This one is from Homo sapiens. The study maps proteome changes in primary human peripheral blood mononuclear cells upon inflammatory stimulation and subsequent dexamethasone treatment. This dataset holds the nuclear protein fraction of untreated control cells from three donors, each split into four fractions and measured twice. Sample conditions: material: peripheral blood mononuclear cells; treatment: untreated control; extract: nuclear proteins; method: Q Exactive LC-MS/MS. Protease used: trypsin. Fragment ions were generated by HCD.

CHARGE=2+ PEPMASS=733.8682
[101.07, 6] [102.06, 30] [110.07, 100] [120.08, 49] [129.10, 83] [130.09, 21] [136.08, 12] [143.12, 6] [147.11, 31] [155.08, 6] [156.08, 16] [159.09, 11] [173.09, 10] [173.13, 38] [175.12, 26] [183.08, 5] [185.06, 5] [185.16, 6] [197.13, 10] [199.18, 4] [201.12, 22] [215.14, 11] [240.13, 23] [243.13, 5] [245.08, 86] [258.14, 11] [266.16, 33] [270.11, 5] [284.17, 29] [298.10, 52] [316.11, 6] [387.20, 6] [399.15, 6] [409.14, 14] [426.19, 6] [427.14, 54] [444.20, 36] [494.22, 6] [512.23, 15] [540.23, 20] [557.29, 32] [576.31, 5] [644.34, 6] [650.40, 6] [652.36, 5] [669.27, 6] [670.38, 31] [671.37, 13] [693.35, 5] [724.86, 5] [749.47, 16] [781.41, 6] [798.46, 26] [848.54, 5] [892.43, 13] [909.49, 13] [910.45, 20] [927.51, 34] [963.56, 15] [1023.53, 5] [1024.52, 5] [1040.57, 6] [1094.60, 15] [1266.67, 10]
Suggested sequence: (-17.03)-QADEIEKILC(+57.02)HK - secure
Modified residues: cyclisation to pyroglutamate on the N-terminus and carbamidomethylation on C10; Chemical formula: C63H103N17O21S; Monoisotopic mass: 1465.7235 Da; Matched intensity: 73%; Cleavages seen: 10 of 11; Source protein: Actin-related protein 2/3 complex subunit 4 (ARPC4, P59998)
Explained peaks: 101.07: imm(Q) | 102.06: imm(E) | 110.07: imm(H) | 129.10: y1-H2O | 130.09: y1-NH3 | 147.11: y1 | 155.08: a2 | 183.08: b2 | 215.14: internal EI-CO | 240.13: internal EK-H2O | 243.13: internal EI | 245.08: internal DE | 258.14: internal EK | 266.16: y2-H2O | 270.11: a3 | 284.17: y2 | 298.10: b3 | 387.20: internal ILC(+57.02) | 399.15: a4 | 409.14: b4-H2O | 426.19: y3-H2O | 427.14: b4 | 444.20: y3 | 512.23: a5 | 540.23: b5 | 557.29: y4 | 576.31: y9-H2O²⁺ | 669.27: b6 | 670.38: y5 | 724.86: precursor-H2O²⁺ | 798.46: y6 | 892.43: b8-H2O | 909.49: y7-H2O | 910.45: b8 | 927.51: y7 | 1023.53: b9 | 1040.57: y8 | 1266.67: y10-H2O